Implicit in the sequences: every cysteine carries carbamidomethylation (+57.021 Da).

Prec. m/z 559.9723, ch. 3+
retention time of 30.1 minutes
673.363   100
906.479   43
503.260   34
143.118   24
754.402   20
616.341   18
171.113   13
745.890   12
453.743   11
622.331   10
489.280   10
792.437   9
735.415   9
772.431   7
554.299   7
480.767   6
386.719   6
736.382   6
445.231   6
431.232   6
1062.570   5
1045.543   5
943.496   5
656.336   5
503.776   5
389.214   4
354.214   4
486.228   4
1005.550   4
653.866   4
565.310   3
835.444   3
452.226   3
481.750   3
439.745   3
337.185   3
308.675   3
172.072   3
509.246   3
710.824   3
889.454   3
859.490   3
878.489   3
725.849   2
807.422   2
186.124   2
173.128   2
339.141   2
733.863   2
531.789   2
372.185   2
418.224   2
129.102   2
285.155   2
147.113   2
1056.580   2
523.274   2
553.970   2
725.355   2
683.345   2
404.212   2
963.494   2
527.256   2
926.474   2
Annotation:
673.363	y6
906.479	b9
503.260	y4
143.118	a2
754.402	y14(2+)
616.341	y5
171.113	b2
745.890	y14-NH3(2+)
453.743	b9(2+)
622.331	b6
792.437	b8
735.415	b7
772.431	y7
554.299	prec-NH3(3+)
386.719	y7(2+)
445.231	b9-NH3(2+)
1062.570	b11
1045.543	b11-NH3
943.496	y9
656.336	y6-NH3
389.214	y3
486.228	y4-NH3
1005.550	b10
653.866	y12(2+)
452.226	internal NSHL
337.185	y6(2+)
308.675	y5(2+)
172.072	internal GN
509.246	b5
889.454	b9-NH3
878.489	a9
339.141	internal NSH
531.789	b11(2+)
372.185	b4
129.102	y1-H2O
285.155	b3
147.113	y1
1056.580	y10
523.274	b11-NH3(2+)
553.970	prec-H2O(3+)
926.474	y9-NH3
Call: AVNSHLLGNVGINNQK (prob. 0.99)
Chemical formula: C71H120N24O23 | Precursor mass error: -0.4 ppm | Intensity explained: 84% | Cleavages seen: 13 of 15 | Measured neutral mass: 1676.895 Da

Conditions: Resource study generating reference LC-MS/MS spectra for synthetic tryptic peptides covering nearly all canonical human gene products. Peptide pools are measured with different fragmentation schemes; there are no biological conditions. Fragmentation was carried out by HCD. Sample: chemically synthesised peptides.